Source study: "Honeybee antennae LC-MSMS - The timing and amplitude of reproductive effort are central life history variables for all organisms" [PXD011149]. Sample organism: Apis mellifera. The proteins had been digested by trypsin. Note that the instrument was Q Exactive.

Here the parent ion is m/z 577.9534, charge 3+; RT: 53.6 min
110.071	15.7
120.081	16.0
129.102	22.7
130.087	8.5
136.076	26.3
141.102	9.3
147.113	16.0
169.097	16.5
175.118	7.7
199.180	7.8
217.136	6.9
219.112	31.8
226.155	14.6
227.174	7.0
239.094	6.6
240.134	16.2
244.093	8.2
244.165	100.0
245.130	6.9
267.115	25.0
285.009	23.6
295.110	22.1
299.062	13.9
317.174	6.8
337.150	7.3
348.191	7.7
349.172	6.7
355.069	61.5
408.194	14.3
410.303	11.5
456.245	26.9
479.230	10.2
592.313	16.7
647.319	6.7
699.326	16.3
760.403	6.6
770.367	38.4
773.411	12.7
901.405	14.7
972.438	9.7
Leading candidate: YMILAPAAMANEPDPK (secure)
Monoisotopic mass: 1730.8372 Da | Share of listed intensity explained: 65% | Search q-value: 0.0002 | Organism: Apis mellifera
Assigned peaks:
147.113,y1
244.165,y2
456.245,y4
699.326,y6
770.367,y7
901.405,y8
972.438,y9
295.110,b2
408.194,b3
592.313,b5
760.403,b7
129.102,y1-H2O
130.087,y1-NH3
226.155,y2-H2O
267.115,a2
141.102,internal-AP-CO
169.097,internal-AP
199.180,internal-IL-CO
217.136,internal-MI-CO
227.174,internal-IL
240.134,internal-APA
244.093,internal-NE
245.130,internal-MI
136.076,Imm-Y